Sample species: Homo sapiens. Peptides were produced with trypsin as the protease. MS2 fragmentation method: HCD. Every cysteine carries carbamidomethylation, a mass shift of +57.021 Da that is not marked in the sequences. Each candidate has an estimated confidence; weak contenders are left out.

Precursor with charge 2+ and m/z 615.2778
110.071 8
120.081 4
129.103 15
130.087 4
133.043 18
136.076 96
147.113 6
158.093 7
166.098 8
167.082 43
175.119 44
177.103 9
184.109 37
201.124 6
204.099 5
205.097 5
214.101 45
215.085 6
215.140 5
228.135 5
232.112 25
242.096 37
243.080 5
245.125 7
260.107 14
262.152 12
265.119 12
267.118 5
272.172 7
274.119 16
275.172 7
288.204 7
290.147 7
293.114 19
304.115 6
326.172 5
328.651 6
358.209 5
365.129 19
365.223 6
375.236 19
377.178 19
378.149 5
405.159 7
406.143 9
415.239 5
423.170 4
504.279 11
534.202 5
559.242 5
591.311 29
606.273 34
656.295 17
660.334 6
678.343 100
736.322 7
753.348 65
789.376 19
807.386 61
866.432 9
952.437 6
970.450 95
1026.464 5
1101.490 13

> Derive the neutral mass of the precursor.
Result 1228.541 Da; calc: (m/z − 1.00728) × 2.

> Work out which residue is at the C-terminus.
Arginine (R).

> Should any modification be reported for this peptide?
Negative.

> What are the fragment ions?
175.12 is y1 | 262.15 is y2 | 375.24 is y3 | 504.28 is y4 | 591.31 is y5 | 678.34 is y6 | 807.39 is y7 | 970.45 is y8 | 1101.49 is y9 | 260.11 is b2 | 423.17 is b3 | 158.09 is y1-NH3 | 245.13 is y2-NH3 | 358.21 is y3-NH3 | 660.33 is y6-H2O | 789.38 is y7-H2O | 952.44 is y8-H2O | 242.10 is b2-H2O | 243.08 is b2-NH3 | 405.16 is b3-H2O | 406.14 is b3-NH3 | 534.20 is b4-H2O | 232.11 is a2 | 606.27 is p-H2O 2+ | 201.12 is int. LS | 265.12 is int. YE-CO | 293.11 is int. YE | 304.12 is int. ESS | 136.08 is immonium Y

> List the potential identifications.
QMYESSELSR (very high, 99%)

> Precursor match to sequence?
The error is +1.3 ppm relative to the theoretical m/z of 615.2770.

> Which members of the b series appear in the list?
b2 and b3.